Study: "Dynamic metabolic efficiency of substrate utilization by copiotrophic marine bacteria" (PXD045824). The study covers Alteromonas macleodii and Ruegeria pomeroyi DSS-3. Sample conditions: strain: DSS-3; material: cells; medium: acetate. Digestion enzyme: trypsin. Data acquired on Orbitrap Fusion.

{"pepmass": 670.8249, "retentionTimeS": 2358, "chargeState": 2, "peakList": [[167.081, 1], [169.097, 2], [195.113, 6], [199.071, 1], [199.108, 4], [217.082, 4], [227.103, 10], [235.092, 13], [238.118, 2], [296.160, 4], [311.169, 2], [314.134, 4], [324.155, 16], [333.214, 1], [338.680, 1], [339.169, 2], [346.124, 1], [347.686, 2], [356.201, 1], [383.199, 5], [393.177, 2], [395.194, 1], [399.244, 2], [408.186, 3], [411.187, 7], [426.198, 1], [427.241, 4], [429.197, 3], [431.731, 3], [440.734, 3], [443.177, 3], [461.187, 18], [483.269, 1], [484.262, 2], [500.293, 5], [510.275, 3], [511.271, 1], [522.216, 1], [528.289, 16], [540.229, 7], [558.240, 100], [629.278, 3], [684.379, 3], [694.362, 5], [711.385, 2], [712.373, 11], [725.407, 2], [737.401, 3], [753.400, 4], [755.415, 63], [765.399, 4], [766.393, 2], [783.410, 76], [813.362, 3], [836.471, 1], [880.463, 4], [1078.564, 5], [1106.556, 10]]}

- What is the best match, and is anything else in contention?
  RAGAATPSAPPESE
Probability: 99%

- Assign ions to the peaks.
  int AP at 169.097 | int PP at 195.113 | int TP at 199.108 | y2-H2O+ at 217.082 | int PE at 227.103 | y2+ at 235.092 | int PES at 314.134 | int PPE at 324.155 | y3-H2O+ at 346.124 | b8-H2O++ at 347.686 | b4+ at 356.201 | int APPE at 395.194 | a5+ at 399.244 | int PPES at 411.187 | b5+ at 427.241 | b10-H2O++ at 431.731 | b10++ at 440.734 | y4-H2O+ at 443.177 | y4+ at 461.187 | a6+ at 500.293 | b6-H2O+ at 510.275 | b6+ at 528.289 | y5-H2O+ at 540.229 | y5+ at 558.240 | y6+ at 629.278 | a8+ at 684.379 | b8-H2O+ at 694.362 | b8+ at 712.373 | a9+ at 755.415 | b9-H2O+ at 765.399 | b9+ at 783.410 | y8+ at 813.362 | b10+ at 880.463 | a12+ at 1078.564 | b12+ at 1106.556